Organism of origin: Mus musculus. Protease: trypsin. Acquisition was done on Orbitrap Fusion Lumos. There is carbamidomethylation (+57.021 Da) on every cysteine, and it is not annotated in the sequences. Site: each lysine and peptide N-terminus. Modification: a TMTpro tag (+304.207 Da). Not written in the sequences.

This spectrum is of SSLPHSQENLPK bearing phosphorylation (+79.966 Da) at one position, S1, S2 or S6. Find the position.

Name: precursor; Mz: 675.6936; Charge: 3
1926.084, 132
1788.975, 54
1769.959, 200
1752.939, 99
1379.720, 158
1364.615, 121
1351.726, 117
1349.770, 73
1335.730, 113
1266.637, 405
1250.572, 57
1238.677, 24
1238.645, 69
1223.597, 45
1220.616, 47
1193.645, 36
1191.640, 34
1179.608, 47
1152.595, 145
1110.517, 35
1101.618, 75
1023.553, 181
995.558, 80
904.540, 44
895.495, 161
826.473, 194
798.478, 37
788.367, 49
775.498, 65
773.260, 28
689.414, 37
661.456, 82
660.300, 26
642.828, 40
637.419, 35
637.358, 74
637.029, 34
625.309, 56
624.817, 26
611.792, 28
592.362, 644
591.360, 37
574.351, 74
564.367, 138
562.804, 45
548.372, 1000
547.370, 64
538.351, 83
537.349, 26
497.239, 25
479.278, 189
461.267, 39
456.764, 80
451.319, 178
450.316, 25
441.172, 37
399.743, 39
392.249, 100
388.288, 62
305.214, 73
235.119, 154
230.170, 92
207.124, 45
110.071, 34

Site assignment: S6 (SSLPHS(+79.97)QENLPK). On the basis of b2 at 479.278, b3 at 592.362 and b5 at 826.473, the site that fits is S6, not S2. b2 at 479.278, b3 at 592.362 and b5 at 826.473: consistent with S6, not with S1.

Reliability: 0.99
Fragment assignments: imm H = 110.07, internal PH-CO = 207.12, internal PH = 235.12, cleaved tag = 305.21, b1 = 392.25, y1 = 451.32, b2-H2O = 461.27, b2 = 479.28, b6²⁺ = 497.24, y2 = 548.37, a3 = 564.37, b3-H2O = 574.35, b3 = 592.36, y3 = 661.46, b4 = 689.41, internal PHS(+79.97)QEN = 773.26, y4 = 775.50, a5 = 798.48, b5 = 826.47, b6-H3PO4 = 895.50, y5 = 904.54, b7-H3PO4 = 1023.55, y7-H3PO4 = 1101.62, b8-H3PO4 = 1152.60, y8-H3PO4 = 1238.68, b8 = 1250.57, b9-H3PO4 = 1266.64, y9-H3PO4 = 1335.73, b9 = 1364.62, b10-H3PO4 = 1379.72